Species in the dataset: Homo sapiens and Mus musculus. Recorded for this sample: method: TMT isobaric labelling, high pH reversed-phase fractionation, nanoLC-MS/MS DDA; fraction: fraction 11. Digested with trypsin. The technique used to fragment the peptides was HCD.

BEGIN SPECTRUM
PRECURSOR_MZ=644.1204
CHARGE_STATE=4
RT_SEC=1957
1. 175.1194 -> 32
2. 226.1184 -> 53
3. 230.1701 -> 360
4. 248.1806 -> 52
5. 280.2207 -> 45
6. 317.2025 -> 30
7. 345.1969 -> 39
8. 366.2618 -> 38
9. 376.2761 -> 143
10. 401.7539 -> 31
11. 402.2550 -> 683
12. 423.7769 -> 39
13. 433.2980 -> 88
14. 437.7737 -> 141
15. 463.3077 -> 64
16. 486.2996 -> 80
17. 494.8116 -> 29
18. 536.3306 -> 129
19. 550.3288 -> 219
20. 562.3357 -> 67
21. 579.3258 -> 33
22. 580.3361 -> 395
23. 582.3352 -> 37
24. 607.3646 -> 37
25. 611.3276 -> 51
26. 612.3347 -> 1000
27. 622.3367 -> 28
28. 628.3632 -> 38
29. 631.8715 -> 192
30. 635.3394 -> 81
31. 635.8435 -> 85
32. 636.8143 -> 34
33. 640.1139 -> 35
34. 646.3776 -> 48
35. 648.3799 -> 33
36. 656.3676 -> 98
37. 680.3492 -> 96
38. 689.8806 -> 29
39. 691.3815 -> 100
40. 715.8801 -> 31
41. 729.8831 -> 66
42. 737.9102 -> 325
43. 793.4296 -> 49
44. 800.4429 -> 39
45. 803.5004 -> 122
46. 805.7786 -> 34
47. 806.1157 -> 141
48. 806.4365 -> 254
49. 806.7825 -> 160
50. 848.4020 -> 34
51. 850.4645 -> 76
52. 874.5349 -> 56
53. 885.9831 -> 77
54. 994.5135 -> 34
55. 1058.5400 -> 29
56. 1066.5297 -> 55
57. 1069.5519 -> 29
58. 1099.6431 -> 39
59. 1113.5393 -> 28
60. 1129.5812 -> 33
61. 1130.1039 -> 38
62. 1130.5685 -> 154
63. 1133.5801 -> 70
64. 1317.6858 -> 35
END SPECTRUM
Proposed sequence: [TMT6plex]-K[TMT6plex]TDAPQPDVK[TMT6plex]DEEGK[TMT6plex] [near certain]
Modified residues: a TMT 6/10/11-plex tag on the N-terminus, a TMT 6/10/11-plex tag on K1, a TMT 6/10/11-plex tag on K10 and a TMT 6/10/11-plex tag on K15; Precursor mass error: +0.2 ppm; Intensity explained: 44%; Backbone bonds with an ion: 10 of 14; Protein: Calnexin (Canx, P35564); Protein positions: 517-531; Organism: Mus musculus; Order taken from the database: K1-D3, P7-D8, K10-D11
Identified fragments: 230.1701 [intact tag] | 376.2761 [y_1+] | 402.2550 [b_3++] | 433.2980 [y_2+] | 437.7737 [b_4++] | 486.2996 [b_5++] | 550.3288 [b_6++] | 562.3357 [y_3+] | 582.3352 [y_6++] | 628.3632 [b_11+++] | 631.8715 [y_7++] | 656.3676 [b_8++] | 691.3815 [y_4+] | 737.9102 [y_9++] | 793.4296 [y_10-NH3++] | 803.5004 [b_3+] | 850.4645 [y_11++] | 874.5349 [b_4+] | 885.9831 [y_12++] | 1099.6431 [b_6+]